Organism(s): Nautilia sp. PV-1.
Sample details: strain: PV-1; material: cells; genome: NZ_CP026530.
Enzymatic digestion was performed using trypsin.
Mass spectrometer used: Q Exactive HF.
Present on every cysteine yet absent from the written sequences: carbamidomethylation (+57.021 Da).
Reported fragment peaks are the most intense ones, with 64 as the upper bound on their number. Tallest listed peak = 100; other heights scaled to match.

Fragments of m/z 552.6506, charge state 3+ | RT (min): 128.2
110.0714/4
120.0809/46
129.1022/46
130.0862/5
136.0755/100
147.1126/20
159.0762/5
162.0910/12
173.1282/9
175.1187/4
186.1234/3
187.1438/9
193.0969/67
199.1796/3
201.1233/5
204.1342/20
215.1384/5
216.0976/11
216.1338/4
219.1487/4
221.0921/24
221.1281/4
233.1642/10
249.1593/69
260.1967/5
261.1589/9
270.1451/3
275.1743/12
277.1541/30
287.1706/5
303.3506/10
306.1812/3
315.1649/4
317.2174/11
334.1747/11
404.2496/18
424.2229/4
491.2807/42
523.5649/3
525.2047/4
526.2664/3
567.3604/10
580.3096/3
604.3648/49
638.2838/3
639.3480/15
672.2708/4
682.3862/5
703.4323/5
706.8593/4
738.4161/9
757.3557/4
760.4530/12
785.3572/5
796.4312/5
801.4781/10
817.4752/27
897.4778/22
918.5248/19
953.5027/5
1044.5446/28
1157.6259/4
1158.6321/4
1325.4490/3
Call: SKYIFVTGGVLSSLGK
P(correct): 0.99
Alternative assignments: none
Modified residues: none; Explained intensity: 66%; Cleavages seen: 12 of 15; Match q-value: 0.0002; Protein match: CTP synthase (pyrG, B9L7R9); Residues whose order the peaks leave open: S1-K2, Y3-F5
Assignments:
120.0809: Imm-F
129.1022: y(1)-18
130.0862: y(1)-17
136.0755: Imm-Y
147.1126: y(1)
159.0762: int. TG
173.1282: int. VT-28
186.1234: y(2)-18
201.1233: int. VT
204.1342: y(2)
216.0976: int. TGG
216.1338: b(2)
233.1642: int. IF-28
249.1593: int. YI-28
261.1589: int. IF
277.1541: int. YI
315.1649: int. VTGG
317.2174: y(3)
404.2496: y(4)
424.2229: int. YIF
491.2807: y(5)
604.3648: y(6)
639.3480: b(5)
703.4323: y(7)
738.4161: b(6)
760.4530: y(8)
817.4752: y(9)
918.5248: y(10)
953.5027: b(9)